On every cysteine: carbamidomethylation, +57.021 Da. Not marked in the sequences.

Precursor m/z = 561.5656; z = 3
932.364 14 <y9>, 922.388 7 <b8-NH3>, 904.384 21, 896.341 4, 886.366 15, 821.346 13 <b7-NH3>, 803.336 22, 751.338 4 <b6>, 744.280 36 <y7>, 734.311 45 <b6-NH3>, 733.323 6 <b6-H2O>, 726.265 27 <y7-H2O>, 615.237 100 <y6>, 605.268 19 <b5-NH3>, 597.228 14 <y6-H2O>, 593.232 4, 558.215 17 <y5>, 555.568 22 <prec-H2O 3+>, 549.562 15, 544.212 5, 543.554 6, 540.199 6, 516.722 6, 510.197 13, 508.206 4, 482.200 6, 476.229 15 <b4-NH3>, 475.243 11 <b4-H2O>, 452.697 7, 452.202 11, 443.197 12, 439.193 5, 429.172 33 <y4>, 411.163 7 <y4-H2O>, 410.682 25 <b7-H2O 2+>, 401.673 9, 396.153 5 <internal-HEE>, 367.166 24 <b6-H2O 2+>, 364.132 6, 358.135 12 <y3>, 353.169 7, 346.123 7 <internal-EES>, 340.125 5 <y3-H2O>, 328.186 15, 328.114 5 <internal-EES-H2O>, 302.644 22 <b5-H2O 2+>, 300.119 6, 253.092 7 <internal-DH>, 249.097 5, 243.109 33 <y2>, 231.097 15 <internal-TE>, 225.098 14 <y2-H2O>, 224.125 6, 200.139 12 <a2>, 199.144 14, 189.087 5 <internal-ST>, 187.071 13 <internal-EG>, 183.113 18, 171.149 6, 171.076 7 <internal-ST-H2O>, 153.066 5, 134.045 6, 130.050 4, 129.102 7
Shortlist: {"QVQHEESTEGEADHS": "90%"}
Calculated mass: 1681.6816 Da; Intensity explained: 69%; Backbone bonds with an ion: 7 of 14

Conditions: Taxonomy: Homo sapiens. Conditions of this sample: material: peripheral blood mononuclear cell nuclear extract; treatment: none (nuclear proteome); extract: nuclear extract, FASP digest; method: label-free, SAX fractionation; fraction: SAX pH 5. Which fragmentation method? HCD.